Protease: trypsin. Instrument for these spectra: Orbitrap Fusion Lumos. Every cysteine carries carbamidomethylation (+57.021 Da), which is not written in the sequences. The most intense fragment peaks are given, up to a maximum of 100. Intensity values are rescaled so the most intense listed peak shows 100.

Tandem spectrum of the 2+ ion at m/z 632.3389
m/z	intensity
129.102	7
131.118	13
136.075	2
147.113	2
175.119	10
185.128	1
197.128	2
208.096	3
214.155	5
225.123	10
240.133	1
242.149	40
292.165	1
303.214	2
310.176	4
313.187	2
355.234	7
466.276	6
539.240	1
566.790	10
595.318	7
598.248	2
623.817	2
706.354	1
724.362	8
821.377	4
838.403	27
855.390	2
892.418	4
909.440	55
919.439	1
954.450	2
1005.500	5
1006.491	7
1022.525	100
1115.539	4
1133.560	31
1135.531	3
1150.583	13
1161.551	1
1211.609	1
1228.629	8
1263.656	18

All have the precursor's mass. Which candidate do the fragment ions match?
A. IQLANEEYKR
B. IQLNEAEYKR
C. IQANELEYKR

Answer: A
Matching the b and y ions to the spectrum gives 11 for A, 9 for B and 8 for C.

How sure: 0.99
Fragment annotation: 175.119 (y1); 303.214 (y2); 466.276 (y3); 595.318 (y4); 724.362 (y5); 838.403 (y6); 909.440 (y7); 1022.525 (y8); 1150.583 (y9); 242.149 (b2); 355.234 (b3); 706.354 (y5-H2O); 821.377 (y6-NH3); 892.418 (y7-NH3); 1005.500 (y8-NH3); 1133.560 (y9-NH3); 566.790 (y9-H2O 2+); 225.123 (b2-NH3); 214.155 (a2); 185.128 (int LA); 292.165 (int YK); 313.187 (int QLA); 136.075 (imm Y)